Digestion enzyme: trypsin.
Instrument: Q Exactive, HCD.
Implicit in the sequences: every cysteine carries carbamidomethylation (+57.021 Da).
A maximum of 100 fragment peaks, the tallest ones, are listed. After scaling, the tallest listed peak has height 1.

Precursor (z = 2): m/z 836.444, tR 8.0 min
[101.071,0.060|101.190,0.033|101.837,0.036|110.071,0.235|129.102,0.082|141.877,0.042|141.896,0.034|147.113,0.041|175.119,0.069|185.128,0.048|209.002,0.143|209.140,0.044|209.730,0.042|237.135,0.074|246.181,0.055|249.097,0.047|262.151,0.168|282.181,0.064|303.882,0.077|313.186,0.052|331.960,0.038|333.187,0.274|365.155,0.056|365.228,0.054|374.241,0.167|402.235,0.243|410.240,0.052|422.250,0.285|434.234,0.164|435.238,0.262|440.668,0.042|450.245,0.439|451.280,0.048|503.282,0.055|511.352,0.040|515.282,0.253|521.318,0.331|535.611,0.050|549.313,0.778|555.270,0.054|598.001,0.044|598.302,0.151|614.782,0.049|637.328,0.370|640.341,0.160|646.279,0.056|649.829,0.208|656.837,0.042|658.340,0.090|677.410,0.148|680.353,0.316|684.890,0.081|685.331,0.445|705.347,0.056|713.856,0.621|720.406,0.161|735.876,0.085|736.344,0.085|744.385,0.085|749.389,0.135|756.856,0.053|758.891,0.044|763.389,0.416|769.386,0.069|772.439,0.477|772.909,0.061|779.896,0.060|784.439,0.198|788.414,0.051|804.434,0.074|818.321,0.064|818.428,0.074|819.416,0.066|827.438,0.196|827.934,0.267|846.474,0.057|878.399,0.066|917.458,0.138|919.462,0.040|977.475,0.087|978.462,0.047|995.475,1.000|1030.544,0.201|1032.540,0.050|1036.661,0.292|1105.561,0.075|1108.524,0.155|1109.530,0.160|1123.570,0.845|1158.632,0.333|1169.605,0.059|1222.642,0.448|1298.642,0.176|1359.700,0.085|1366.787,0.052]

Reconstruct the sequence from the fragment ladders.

Neutral mass 1670.873 Da (precursor m/z 836.444, 2+).

The y ladder begins at 19.018 (water plus a proton) and is read from the C-terminus:
y1 147.113: +128.095 = K
y2 246.181: +99.068 = V
y3 374.241: +128.060 = Q
y4 503.282: +129.041 = E
y5 640.341: +137.059 = H
y6 769.386: +129.045 = E
y8 995.475: +226.089 = a gap (could be E + P, in either order)
y9 1123.570: +128.095 = K
y10 1222.642: +99.072 = V
y11 1359.700: +137.058 = H
Remainder from the last y ion to MH+: 312.18 = an open gap

Starting from a proton (1.007), the b series reads from the N-terminus:
b2 185.128: +184.121 = a gap (could be A + L/I, in either order)
b3 313.186: +128.058 = Q
b4 450.245: +137.059 = H
b5 549.313: +99.068 = V
b6 677.410: +128.097 = K
b(n) 1032.540: +355.130 = an open gap
b(n) 1169.605: +137.065 = H
b(n) 1298.642: +129.037 = E
From the end of the b ladder to the whole peptide (MH+, less water): 355.23 = an open gap

Partial sequence: [gap 184.121]QHVK[gap 226.089]EHEQVK.

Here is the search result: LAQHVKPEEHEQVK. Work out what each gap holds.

The gap of 184.121 is LA, calculated 184.121.
The gap of 226.089 is PE, calculated 226.095.
Its calculated mass is 1670.874 Da, and the precursor gives 1670.873.

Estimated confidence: high, 99%
Ions assigned: 101.071 is imm Q, 110.071 is imm H, 129.102 is y1-H2O, 147.113 is y1, 185.128 is b2, 209.140 is int HV-CO, 237.135 is int HV, 246.181 is y2, 313.186 is b3, 365.228 is int HVK, 374.241 is y3, 422.250 is a4, 450.245 is b4, 503.282 is y4, 521.318 is a5, 549.313 is b5, 640.341 is y5, 649.829 is b11++, 677.410 is b6, 680.353 is y11++, 705.347 is b12-NH3++, 713.856 is b12++, 735.876 is y12-NH3++, 744.385 is y12++, 763.389 is b13++, 769.386 is y6, 779.896 is y13++, 827.438 is p-H2O++, 827.934 is p-NH3++, 977.475 is y8-H2O, 995.475 is y8, 1032.540 is b9, 1105.561 is y9-H2O, 1123.570 is y9, 1169.605 is b10, 1222.642 is y10, 1298.642 is b11, 1359.700 is y11